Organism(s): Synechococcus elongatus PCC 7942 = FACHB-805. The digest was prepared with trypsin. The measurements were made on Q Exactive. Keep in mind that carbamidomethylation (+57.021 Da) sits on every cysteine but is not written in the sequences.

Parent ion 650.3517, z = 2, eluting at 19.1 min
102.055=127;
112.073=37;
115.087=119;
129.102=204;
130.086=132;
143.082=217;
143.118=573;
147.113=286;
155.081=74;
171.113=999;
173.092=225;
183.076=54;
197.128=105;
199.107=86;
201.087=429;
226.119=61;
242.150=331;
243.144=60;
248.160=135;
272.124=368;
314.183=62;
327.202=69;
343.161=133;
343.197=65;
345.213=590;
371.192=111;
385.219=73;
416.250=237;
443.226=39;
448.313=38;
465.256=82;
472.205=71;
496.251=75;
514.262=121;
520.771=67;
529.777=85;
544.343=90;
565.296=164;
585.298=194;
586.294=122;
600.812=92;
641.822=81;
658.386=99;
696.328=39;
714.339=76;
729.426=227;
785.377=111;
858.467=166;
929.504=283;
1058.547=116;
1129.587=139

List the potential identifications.
VAAEAEANKAPTK
Estimated probability: 0.99
Also possible: -

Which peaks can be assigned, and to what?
{"102.055": "imm(E)", "115.087": "AA-CO internal", "129.102": "y1-H2O", "130.086": "y1-NH3", "143.082": "AA internal", "143.118": "a2", "147.113": "y1", "171.113": "b2", "173.092": "AE-CO internal", "183.076": "AE-H2O internal", "199.107": "PT internal", "201.087": "AE internal", "242.150": "b3", "243.144": "NK internal", "248.160": "y2", "272.124": "AAE internal", "314.183": "ANK internal", "327.202": "y3-H2O", "343.161": "AAEA internal", "343.197": "a4", "345.213": "y3", "371.192": "b4", "385.219": "ANKA internal", "416.250": "y4", "443.226": "EANK internal", "465.256": "y9++", "520.771": "y10-H2O++", "529.777": "y10++", "544.343": "y5", "565.296": "y11++", "600.812": "y12++", "658.386": "y6", "729.426": "y7", "858.467": "y8", "929.504": "y9", "1058.547": "y10", "1129.587": "y11"}

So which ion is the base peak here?
m/z 171.113 represents b2, namely the first 2 residues (VA), charge 1+.

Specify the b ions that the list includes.
b2, b3 and b4.

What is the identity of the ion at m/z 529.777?
The ion observed at m/z 529.777 is y10++. It represents the last 10 residues (EAEANKAPTK), charge 2+.